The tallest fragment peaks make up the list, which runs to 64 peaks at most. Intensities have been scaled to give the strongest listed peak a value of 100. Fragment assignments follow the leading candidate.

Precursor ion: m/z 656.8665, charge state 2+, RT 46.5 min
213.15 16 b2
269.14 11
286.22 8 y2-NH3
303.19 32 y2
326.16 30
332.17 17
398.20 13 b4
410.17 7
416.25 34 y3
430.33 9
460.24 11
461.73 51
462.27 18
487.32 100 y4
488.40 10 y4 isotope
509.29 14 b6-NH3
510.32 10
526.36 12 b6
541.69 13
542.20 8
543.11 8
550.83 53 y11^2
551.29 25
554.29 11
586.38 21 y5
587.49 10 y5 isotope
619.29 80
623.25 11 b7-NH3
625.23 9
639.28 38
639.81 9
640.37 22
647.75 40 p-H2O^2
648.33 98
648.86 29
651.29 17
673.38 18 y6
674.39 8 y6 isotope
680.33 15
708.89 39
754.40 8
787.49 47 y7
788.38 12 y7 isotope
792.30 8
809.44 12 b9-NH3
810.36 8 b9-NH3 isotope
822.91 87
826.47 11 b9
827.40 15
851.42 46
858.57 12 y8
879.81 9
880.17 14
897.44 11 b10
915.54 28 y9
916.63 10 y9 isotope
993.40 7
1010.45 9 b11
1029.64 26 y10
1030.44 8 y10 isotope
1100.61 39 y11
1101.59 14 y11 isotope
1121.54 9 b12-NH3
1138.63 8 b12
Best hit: LVANGANSVALQR, probability 0.99
Mods: none | Chemical formula: C55H97N19O18 | Intensity explained: 46% | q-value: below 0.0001 | Source protein: Uncharacterized protein (AB1Y20_020027, A0AB34JTE3) | Location: 137-149 | Protein's organism: Prymnesium parvum | Precursor neutral mass: 1311.718 Da

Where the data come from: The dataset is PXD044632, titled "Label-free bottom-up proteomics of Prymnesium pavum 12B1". Species: Prymnesium parvum. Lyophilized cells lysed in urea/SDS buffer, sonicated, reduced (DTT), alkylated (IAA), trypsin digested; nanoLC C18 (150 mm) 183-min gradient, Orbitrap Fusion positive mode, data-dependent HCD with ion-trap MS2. Protein digestion was performed with trypsin. Precursors were fragmented using CID; instrument: Orbitrap Fusion. The fragment scans are low resolution (about ±0.5 m/z).